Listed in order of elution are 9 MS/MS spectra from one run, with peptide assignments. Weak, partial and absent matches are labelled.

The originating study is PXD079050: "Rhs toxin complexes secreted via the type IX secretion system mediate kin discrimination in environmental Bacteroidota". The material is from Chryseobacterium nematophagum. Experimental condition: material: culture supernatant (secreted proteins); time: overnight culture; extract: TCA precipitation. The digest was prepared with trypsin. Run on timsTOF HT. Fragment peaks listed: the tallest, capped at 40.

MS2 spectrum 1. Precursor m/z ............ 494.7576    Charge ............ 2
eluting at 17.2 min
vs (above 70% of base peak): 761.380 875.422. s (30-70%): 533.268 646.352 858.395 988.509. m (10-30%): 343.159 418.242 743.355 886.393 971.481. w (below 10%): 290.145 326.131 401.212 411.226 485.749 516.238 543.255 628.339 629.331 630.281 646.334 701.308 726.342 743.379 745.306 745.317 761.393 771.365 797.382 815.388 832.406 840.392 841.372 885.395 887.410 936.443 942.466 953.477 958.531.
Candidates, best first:
1. LNDIDKDR, 0.99
Peak assignments:
mz,ion
761.380,y6
875.422,y7
533.268,y4
646.352,y5
988.509,precursor
858.395,y7-NH3
418.242,y3
343.159,b3
516.238,y4-NH3
290.145,y2
629.331,y5-NH3
401.212,y3-NH3
485.749,precursor-H2O++
326.131,b3-NH3
628.339,y5-H2O

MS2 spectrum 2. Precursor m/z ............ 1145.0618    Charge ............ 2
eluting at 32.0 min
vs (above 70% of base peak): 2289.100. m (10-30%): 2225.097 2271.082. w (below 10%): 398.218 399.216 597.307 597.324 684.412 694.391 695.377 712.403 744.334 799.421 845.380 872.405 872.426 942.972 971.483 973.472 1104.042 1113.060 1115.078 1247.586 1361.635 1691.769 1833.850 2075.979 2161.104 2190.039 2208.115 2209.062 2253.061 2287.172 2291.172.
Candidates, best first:
1. VNQIGSLSETM[+15.9949]AAVQM[+15.9949]AQHNK, 0.90
Peak assignments:
mz,ion
2289.100,precursor
1113.060,precursor-CH4SO++
872.405,y7
712.403,b7
597.307,y5
2190.039,y20
694.391,b7-H2O
2075.979,y19
971.483,y8
744.334,y6
1361.635,y12
1247.586,b12
799.421,b8
398.218,y3
695.377,b7-NH3

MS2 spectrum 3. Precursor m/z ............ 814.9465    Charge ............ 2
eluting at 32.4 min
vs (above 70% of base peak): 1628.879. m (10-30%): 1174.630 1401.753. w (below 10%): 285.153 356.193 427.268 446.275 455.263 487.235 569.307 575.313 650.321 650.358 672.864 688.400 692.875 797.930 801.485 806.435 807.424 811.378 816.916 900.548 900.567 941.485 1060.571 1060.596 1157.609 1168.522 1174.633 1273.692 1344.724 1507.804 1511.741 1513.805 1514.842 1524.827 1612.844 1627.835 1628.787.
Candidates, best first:
1. NIGAVNC[+57.0215]VLIENGKK, 0.99
Peak assignments:
mz,ion
1628.879,precursor
1401.753,y13
1174.630,y10
575.313,y5
1273.692,y11
688.400,y6
801.485,y7
356.193,b4
446.275,y4
455.263,b5
1514.842,y14
1060.571,y9
806.435,precursor-NH3++
427.268,a5
900.548,y8
285.153,b3
569.307,b6
1344.724,y12
487.235,internal-NC[+57.0215]VL
692.875,y13-NH3++
1157.609,y10-NH3
672.864,y12++
941.485,b9
811.378,b8-NH3

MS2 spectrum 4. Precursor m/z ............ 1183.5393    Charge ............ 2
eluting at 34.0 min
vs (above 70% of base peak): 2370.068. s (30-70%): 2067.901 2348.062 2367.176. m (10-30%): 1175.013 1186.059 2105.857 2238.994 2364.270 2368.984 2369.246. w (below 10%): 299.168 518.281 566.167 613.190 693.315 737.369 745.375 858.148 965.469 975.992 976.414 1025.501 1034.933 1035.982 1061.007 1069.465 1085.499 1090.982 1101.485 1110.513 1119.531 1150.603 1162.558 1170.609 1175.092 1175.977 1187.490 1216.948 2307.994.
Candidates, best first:
1. NALPHC[+57.0215]DVFGDDDYTKEEIK, 0.90
Peak assignments:
mz,ion
2067.901,y17
1175.013,precursor-NH3++
693.315,b6
1025.501,y8
518.281,y4
299.168,b3
1090.982,y18++
1101.485,b19-H2O++

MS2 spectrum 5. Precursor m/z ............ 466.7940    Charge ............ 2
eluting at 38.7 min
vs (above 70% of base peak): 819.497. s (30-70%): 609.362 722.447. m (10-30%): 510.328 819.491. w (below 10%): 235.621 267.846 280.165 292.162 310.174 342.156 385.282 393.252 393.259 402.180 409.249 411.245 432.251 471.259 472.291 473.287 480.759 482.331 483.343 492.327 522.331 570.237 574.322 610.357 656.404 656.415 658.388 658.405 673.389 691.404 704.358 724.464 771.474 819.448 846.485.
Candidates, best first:
1. IPISIVYK, 0.99
Peak assignments:
mz,ion
819.497,y7
722.447,y6
609.362,y5
510.328,internal-PISIV
409.249,y3
310.174,y2
522.331,y4
673.389,internal-PISIVY
393.252,b4-H2O

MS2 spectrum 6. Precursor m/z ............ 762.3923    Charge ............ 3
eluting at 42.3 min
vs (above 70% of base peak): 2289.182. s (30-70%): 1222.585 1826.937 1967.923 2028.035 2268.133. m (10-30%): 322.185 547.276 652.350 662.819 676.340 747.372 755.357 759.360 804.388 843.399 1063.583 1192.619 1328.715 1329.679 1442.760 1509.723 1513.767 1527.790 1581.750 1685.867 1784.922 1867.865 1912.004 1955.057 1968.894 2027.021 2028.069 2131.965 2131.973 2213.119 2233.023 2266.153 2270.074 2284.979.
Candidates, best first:
1. AWDKVNELHETGEIVNGFVK, 0.90
Peak assignments:
mz,ion
1222.585,b10
2028.035,y18
1685.867,y15
1784.922,y16
547.276,b9++
1329.679,y12
755.357,b13++
1063.583,y10
1442.760,y13
843.399,b7
1509.723,b13
1192.619,y11

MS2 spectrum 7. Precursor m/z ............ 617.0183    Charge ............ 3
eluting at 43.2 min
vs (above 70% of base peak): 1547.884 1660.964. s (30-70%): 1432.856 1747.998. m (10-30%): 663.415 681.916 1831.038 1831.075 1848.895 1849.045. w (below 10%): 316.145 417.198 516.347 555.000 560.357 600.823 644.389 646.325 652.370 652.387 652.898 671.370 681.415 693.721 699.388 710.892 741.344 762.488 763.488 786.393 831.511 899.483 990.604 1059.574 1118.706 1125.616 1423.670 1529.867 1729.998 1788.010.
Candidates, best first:
1. TSLDAGSVKDIVFQLKK, 0.99
Peak assignments:
mz,ion
1660.964,y15
1547.884,y14
1747.998,y16
1432.856,y13
1849.045,precursor
663.415,y5
681.916,y12++ M+1
681.415,y12++
1529.867,y14-H2O
417.198,b4
516.347,y4
990.604,y8
1118.706,y9
762.488,y6
1729.998,y16-H2O
652.898,y11++
644.389,y11-NH3++

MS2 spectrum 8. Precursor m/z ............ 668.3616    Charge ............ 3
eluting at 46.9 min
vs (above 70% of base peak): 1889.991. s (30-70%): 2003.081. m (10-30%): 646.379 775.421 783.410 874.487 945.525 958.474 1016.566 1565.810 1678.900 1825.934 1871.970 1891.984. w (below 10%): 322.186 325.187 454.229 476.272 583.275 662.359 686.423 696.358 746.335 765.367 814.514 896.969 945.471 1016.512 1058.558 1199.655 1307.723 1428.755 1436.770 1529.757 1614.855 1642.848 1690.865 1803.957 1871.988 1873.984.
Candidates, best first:
1. IPNIEEYKAAVEGIDLTK, 0.99
Peak assignments:
mz,ion
1889.991,y17
2003.081,precursor
775.421,y7
1565.810,y14
874.487,y8
646.379,y6
1016.566,y10
783.410,y14++
1871.970,y17-H2O
1678.900,y15
945.525,y9
1307.723,y12
896.969,y16++
583.275,internal-PNIEE
1436.770,y13
1642.848,b15
746.335,internal-PNIEEY
1058.558,b9
325.187,b3
662.359,precursor-H2O+++
696.358,b6
476.272,y4
454.229,internal-PNIE
Apparently also in the isolation window: KALVEAEGDFEKAVDILR, 3+, precursor 668.37. Ions: y6 686.423, y7 814.514, y15 1690.865, y16 1803.957

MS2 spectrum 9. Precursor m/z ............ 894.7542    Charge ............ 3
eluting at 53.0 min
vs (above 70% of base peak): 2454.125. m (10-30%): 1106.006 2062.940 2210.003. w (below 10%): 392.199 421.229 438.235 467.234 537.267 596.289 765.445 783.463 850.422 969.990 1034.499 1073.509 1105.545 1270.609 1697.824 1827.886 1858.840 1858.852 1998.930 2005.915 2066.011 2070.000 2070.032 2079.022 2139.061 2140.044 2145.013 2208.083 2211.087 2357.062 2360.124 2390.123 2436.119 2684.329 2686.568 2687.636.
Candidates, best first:
1. DIPFFGFTDEQM[+15.9949]EEYMKLNRR, 0.45
2. DIPFFGFTDEQMEEYM[+15.9949]KLNRR, 0.45
Peak assignments (top candidate):
mz,ion
2454.125,y19
2210.003,y17
2062.940,y16
2357.062,y18
2005.915,y15
2390.123,y19-CH4SO
2436.119,y19-H2O
1858.840,y14
392.199,internal-PFF
596.289,internal-PFFGF
1998.930,y16-CH4SO